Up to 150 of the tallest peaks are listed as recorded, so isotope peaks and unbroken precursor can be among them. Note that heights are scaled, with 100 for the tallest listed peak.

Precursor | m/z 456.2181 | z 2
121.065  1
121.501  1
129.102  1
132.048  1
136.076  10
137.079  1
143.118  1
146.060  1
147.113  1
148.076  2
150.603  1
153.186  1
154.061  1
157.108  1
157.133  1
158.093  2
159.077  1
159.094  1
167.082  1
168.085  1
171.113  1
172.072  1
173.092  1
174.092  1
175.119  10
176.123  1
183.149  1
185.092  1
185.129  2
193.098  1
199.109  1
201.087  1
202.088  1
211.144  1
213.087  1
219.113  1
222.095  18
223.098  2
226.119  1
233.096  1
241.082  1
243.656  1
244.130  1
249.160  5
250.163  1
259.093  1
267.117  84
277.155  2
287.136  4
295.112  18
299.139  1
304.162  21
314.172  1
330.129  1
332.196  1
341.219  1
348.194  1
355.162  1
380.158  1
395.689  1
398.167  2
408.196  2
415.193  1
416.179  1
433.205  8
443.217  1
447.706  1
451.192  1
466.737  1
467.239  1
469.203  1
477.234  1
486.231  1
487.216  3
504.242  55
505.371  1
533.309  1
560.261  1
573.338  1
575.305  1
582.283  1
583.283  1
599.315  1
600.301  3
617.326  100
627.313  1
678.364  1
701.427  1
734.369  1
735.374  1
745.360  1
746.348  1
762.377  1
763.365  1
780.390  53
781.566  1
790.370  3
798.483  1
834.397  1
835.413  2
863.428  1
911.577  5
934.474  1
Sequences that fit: {"MYIAEER": 0.99}
Mods: none
Monoisotopic mass: 910.4219 Da
Precursor error: -0.2 ppm
Intensity explained: 88%
Backbone bonds with an ion: 6 of 6
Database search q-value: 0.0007
Neutral mass: 910.422 Da
Order not shown by the fragments: none
Peak assignments:
immonium Y 136.076
immonium Y isotope 137.079
y1-H2O 157.108
int. IA-CO 157.133
y1-NH3 158.093
y1-NH3 isotope 159.094
int. AE-CO 173.092
y1 175.119
y1 isotope 176.123
int. IA 185.129
int. AE 201.087
int. AE isotope 202.088
int. EE-H2O 241.082
int. YI-CO 249.160
int. YI-CO isotope 250.163
int. EE 259.093
a2 267.117
int. YI 277.155
y2-NH3 287.136
b2 295.112
y2 304.162
int. IAE 314.172
int. AEE 330.129
int. YIA 348.194
b3 408.196
y3-H2O 415.193
y3-NH3 416.179
y3 433.205
int. IAEE 443.217
parent-NH3++ 447.706
int. YIAE 477.234
y4-H2O 486.231
y4-NH3 487.216
y4 504.242
y5-H2O 599.315
y5-NH3 600.301
y5 617.326
y6-H2O 762.377
y6-NH3 763.365
y6 780.390

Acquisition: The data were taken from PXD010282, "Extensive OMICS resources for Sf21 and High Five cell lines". Organisms in this study: Spodoptera frugiperda and Trichoplusia ni. Recorded for this sample: strain: High Five; material: cells; extract: tryptic peptides, high pH reversed-phase prefractionated; method: MaxQuant Andromeda peak list, HCD FTMS. Protein digestion was performed with trypsin. Fragments with a clear isotope pattern were recalculated as singly charged ions.